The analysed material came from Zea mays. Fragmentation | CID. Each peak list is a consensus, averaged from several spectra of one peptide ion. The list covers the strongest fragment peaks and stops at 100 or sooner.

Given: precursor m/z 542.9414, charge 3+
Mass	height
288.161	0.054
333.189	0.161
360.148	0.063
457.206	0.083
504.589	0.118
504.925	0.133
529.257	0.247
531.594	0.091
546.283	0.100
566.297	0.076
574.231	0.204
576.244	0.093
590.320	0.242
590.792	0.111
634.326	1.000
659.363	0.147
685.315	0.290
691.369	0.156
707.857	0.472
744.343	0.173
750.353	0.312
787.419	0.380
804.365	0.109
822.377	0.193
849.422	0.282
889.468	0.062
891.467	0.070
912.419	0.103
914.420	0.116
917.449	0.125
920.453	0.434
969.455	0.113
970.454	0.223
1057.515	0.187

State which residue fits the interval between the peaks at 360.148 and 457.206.
gap=97.058; residue=proline (P); residue mass=97.053

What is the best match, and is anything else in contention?
DPFPLHAVC[Carbamidomethyl]GSLWK [0.99]

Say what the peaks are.
y2 333.189, b3 360.148, b4 457.206, y13^3+ 504.589, y13^3+ isotope 504.925, y9^2+ 529.257, y5 590.320, y11^2+ 634.326, y12^2+ 707.857, y6 750.353, y7 849.422, y8 920.453, y9 1057.515